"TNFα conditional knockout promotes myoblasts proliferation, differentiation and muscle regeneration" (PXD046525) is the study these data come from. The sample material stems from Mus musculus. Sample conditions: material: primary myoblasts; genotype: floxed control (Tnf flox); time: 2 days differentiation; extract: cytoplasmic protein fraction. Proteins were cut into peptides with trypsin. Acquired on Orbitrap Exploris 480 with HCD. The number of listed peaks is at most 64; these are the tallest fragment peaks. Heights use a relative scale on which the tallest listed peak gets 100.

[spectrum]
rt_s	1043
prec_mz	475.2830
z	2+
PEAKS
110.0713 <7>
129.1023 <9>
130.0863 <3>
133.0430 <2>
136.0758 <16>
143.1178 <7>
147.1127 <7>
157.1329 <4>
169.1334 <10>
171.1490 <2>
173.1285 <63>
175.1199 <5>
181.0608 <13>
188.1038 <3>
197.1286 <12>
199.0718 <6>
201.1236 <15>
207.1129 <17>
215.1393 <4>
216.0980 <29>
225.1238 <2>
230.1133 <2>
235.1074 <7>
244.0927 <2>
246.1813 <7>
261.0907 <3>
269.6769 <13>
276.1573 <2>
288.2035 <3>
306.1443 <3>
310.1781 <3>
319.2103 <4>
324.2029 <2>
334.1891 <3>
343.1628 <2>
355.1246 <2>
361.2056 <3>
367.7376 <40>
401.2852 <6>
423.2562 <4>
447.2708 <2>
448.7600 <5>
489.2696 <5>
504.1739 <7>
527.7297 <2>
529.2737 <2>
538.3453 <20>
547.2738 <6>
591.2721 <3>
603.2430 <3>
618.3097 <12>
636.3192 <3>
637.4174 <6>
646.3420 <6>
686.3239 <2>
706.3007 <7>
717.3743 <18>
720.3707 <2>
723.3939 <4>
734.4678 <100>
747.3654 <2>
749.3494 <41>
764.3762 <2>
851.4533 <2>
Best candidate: SQPVHILR
Match confidence: 99%
Alternatives: none close
Precursor error: +1.0 ppm | Cleavages seen: 6 of 7 | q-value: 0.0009 | Precursor neutral mass: 948.551 Da | Residues the ladder does not order: S1-Q2
Peak assignments: 110.0713 imm(H); 169.1334 internal PV-CO; 175.1199 y1; 188.1038 a2; 197.1286 internal PV; 199.0718 b2-NH3; 216.0980 b2; 269.6769 y4(2+); 288.2035 y2; 319.2103 y5(2+); 334.1891 internal PVH; 367.7376 y6(2+); 401.2852 y3; 423.2562 y7-NH3(2+); 447.2708 internal PVHI; 538.3453 y4; 637.4174 y5; 734.4678 y6
Probable co-eluting peptide: AYAVGDVEK, charge 2, m/z 476.24; its peaks: 147.1127 y1; 235.1074 b2; 276.1573 y2; 306.1443 b3; 547.2738 y5; 646.3420 y6; 717.3743 y7